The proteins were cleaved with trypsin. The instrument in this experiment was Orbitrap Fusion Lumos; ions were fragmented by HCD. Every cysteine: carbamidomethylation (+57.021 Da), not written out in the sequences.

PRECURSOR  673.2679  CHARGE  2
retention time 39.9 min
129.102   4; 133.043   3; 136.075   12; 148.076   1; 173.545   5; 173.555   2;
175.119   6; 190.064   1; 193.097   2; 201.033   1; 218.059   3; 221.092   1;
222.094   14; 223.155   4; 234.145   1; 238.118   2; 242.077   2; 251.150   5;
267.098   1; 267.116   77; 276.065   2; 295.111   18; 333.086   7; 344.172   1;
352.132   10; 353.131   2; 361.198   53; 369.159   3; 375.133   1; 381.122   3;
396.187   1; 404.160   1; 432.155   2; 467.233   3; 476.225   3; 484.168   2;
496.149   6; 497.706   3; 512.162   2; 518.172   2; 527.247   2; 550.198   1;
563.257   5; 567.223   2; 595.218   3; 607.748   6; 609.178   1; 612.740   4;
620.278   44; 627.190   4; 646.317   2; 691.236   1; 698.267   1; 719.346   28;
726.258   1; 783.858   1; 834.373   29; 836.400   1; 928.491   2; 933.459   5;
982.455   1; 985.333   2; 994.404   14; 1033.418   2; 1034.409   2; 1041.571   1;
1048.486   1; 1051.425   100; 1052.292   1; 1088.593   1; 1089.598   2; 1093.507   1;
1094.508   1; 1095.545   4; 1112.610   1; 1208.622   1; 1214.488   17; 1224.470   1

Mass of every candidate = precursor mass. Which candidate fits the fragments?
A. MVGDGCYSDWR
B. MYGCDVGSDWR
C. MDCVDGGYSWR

Choose B, MYGCDVGSDWR.

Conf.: 99%
Labelled peaks: 175.12 is y1, 361.20 is y2, 476.23 is y3, 563.26 is y4, 620.28 is y5, 719.35 is y6, 834.37 is y7, 994.40 is y8, 497.71 is y8^2, 1051.43 is y9, 1214.49 is y10, 607.75 is y10^2, 295.11 is b2, 352.13 is b3, 512.16 is b4, 627.19 is b5, 726.26 is b6, 985.33 is b9, 344.17 is y2-NH3, 1033.42 is y9-H2O, 609.18 is b5-H2O, 267.12 is a2, 484.17 is a4, 698.27 is a6, 190.06 is int(GC-CO), 193.10 is int(YG-CO), 218.06 is int(GC), 221.09 is int(YG), 276.07 is int(CD), 333.09 is int(GCD), 375.13 is int(CDV), 381.12 is int(YGC), 432.16 is int(GCDV), 496.15 is int(YGCD), 133.04 is imm. C(cam), 136.08 is imm. Y